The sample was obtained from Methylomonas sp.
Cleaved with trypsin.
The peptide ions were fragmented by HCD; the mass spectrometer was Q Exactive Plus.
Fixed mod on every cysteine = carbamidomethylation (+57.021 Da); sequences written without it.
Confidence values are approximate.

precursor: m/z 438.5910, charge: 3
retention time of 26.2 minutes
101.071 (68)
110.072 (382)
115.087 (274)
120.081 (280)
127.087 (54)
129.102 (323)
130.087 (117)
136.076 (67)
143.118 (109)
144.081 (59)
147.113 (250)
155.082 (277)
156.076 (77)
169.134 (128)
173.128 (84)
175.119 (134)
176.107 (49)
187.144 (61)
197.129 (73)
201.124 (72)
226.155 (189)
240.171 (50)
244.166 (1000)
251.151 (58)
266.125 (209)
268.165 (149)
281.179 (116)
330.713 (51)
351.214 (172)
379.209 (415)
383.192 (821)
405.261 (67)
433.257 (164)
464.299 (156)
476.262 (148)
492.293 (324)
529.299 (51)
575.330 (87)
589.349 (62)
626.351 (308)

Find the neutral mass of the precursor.
1312.751 Da, where the mass equals 3 times (m/z − 1.00728).

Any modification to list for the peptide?
Negative.

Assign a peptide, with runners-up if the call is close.
1) IGAHIPVPGIDPK, 0.99

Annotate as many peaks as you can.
{"244.166": "y2", "383.192": "int. PGID", "379.209": "b4", "110.072": "imm. H", "492.293": "b5", "129.102": "y1-H2O", "626.351": "y6", "155.082": "int. PG", "147.113": "y1", "266.125": "int. GAH", "226.155": "y2-H2O", "351.214": "a4", "464.299": "a5", "268.165": "int. PGI", "169.134": "int. PV-CO", "130.087": "y1-NH3", "143.118": "a2", "575.330": "b12-H2O 2+", "197.129": "int. PV", "589.349": "b6", "251.151": "int. HI", "127.087": "int. PG-CO", "529.299": "y5"}

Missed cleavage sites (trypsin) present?
It has none.

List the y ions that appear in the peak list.
y1, y2, y5 and y6.

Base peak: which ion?
m/z 244.166 corresponds to y2, i.e. the last 2 residues (PK), charge 1+.